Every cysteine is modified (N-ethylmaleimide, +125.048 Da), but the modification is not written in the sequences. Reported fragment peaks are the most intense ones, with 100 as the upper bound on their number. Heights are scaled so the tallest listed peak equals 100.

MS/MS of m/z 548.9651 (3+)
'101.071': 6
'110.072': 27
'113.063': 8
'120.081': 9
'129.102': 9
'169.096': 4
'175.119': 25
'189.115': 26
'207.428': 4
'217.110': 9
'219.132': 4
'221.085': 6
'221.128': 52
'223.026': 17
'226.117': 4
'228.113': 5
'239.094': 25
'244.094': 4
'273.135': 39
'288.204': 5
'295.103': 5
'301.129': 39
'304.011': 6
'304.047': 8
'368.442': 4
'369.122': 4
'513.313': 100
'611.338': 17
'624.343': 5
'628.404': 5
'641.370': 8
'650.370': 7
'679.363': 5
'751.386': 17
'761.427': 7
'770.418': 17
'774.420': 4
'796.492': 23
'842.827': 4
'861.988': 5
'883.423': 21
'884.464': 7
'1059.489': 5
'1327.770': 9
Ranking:
#1 TFDRLKNEQPQIR 99%
PTMs: none
Theoretical neutral mass: 1643.8744 Da
Precursor mass error: -0.5 ppm
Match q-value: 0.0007
Fragment matches: 101.071 is imm(Q); 120.081 is imm(F); 175.119 is y1; 221.128 is a2; 288.204 is y2; 513.313 is y4; 624.343 is y5-NH3; 641.370 is y5; 761.427 is b6; 770.418 is y6; 884.464 is y7

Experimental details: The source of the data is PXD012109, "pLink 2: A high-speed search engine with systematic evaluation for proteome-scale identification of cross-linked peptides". Species: Escherichia coli. The protein sample was treated with trypsin for digestion. For these measurements the instrument was Q Exactive and fragmentation was done by HCD.